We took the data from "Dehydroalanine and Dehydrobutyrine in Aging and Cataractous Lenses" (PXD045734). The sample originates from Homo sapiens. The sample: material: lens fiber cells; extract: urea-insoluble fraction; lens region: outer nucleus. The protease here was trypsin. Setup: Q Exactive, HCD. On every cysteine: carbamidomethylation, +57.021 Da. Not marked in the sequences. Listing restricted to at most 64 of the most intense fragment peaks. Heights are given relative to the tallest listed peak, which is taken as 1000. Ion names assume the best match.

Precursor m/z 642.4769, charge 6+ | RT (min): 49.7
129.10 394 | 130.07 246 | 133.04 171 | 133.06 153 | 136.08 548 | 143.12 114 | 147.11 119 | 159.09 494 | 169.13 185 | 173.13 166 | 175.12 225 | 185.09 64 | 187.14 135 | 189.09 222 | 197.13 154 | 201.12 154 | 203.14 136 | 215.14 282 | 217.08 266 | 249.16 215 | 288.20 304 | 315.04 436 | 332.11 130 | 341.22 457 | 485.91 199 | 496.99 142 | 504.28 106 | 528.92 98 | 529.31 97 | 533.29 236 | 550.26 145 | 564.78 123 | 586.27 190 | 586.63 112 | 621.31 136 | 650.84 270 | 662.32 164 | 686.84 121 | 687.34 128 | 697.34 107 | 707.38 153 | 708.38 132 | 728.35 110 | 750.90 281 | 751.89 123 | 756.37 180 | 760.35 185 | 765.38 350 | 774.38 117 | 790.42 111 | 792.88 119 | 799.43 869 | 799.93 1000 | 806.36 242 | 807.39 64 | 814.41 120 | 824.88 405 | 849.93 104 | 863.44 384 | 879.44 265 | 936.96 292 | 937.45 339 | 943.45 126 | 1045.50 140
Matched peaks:
- imm(C(cam)), 133.04
- imm(Y), 136.08
- y1+, 175.12
- a2+, 249.16
- y2+, 288.20
- internal-SED, 332.11
- y4+, 504.28
- y8++, 529.31
- y13+++, 533.29
- b13+++, 550.26
- b9++, 564.78
- y14+++, 586.63
- b10++, 621.31
- y10++, 650.84
- b11++, 686.84
- y11++, 707.38
- y12++, 750.90
- b12++, 760.35
- y13-H2O++, 790.42
- y13++, 799.43
- y13++ isotope, 799.93
- b6+, 806.36
- b13++, 824.88
- y14++, 879.44
- y15++, 936.96
Possible peptides: {"LYEREDHKGLMM[Oxidation]ELSEDCPSIQDRFHLSEIR": "fair, 80%", "LYEREDHKGLM[Oxidation]MELSEDCPSIQDRFHLSEIR": "speculative, 15%"}
The doubt is over which residue is modified.
Source protein: Gamma-crystallin C (CRYGC, P07315); Protein positions: 92-122; Organism: Homo sapiens